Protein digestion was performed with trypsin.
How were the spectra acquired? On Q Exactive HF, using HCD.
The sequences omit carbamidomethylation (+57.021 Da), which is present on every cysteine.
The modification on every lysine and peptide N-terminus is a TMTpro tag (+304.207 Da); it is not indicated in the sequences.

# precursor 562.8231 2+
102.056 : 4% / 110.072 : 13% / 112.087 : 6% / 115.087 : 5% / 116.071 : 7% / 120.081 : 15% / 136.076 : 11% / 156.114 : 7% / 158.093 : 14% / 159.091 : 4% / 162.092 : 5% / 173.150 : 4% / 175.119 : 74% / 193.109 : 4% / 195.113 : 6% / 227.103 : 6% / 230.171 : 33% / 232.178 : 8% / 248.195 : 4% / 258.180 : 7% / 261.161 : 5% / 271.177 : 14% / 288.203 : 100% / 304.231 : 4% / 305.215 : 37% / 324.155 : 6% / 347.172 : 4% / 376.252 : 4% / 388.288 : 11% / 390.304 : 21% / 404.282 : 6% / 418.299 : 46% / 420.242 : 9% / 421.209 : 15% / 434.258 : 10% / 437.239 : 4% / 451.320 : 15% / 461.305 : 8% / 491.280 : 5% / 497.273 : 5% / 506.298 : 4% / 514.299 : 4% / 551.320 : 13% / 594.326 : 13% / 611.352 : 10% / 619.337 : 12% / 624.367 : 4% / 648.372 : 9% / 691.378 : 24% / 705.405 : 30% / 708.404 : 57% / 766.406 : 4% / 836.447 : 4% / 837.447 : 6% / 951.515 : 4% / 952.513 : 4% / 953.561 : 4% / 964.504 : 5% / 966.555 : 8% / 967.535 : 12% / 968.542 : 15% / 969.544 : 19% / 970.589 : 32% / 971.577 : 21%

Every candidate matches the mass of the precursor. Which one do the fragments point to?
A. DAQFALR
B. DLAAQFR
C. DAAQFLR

(A)
Counting the matched b and y ions gives 8 for A, 3 for B and 6 for C.

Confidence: 99%
Peaks accounted for: 112.087 -> imm R-17 | 120.081 -> imm F | 158.093 -> y1-17 | 175.119 -> y1 | 271.177 -> y2-17 | 288.203 -> y2 | 305.215 -> whole tag | 347.172 -> internal-AQF | 420.242 -> b1 | 491.280 -> b2 | 619.337 -> b3 | 705.405 -> y6 | 766.406 -> b4 | 837.447 -> b5